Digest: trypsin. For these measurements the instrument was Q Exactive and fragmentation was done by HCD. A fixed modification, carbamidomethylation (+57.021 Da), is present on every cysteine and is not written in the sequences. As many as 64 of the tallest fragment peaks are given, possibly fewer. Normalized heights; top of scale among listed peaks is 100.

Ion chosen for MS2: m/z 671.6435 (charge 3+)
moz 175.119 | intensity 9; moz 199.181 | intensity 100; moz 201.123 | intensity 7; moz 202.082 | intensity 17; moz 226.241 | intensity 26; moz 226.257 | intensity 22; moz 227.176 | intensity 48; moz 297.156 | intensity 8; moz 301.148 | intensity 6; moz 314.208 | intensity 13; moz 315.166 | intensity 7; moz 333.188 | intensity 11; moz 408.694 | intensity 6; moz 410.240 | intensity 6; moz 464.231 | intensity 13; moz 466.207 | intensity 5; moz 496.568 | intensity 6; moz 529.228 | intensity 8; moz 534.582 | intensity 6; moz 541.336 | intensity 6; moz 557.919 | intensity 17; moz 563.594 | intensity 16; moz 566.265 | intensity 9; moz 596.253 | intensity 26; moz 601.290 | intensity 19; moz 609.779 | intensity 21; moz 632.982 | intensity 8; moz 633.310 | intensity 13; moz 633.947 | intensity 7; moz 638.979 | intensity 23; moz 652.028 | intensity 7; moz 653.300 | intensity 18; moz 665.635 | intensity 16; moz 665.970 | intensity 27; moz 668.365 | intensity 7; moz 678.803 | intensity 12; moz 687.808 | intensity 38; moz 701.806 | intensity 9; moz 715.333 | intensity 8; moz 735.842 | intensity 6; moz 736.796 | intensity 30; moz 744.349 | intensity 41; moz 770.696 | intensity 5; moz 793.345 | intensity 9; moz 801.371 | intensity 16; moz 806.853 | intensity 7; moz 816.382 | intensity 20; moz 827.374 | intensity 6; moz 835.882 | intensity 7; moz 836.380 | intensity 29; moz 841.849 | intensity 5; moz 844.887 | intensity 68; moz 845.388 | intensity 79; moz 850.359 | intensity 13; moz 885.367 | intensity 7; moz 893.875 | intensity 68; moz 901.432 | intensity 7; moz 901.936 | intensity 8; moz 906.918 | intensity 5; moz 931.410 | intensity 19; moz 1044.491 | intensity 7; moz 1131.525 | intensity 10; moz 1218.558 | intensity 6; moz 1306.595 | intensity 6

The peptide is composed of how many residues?
It has 18 residues.

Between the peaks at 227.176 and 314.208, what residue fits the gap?
The spacing of 87.032 matches serine (S), whose residue mass is 87.032.

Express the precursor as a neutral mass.
Take the m/z, subtract 1.00728, multiply what remains by 3, and you get 2011.909 Da.

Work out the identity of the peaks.
175.119	y1
333.188	y3
464.231	y4
601.290	y5
301.148	y5++
715.333	y6
816.382	y7
408.694	y7++
931.410	y8
466.207	y8++
1044.491	y9
1131.525	y10
566.265	y10++
1218.558	y11
609.779	y11++
653.300	y12++
736.796	y13++
793.345	y14++
850.359	y15++
893.875	y16++
596.253	y16+++
633.947	y17+++
227.176	b2
314.208	b3
541.336	b5
687.808	y13-H3PO4++
744.349	y14-H3PO4++
801.371	y15-H3PO4++
841.849	y15-NH3++
844.887	y16-H3PO4++
885.367	y16-NH3++
901.432	y17-H3PO4++
410.240	b4-H2O
199.181	a2
638.979	p-H3PO4+++
665.635	p-H2O+++
665.970	p-NH3+++
201.123	internal-LS
202.082	internal-SN
297.156	internal-LSN-H2O
315.166	internal-LSN
845.388	y16-H3PO4++ isotope
901.936	y17-H3PO4++ isotope

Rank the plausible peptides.
LLSNLS[Phospho]SSSLDTNHMASR
Conf.: 95%
Other contenders: n/a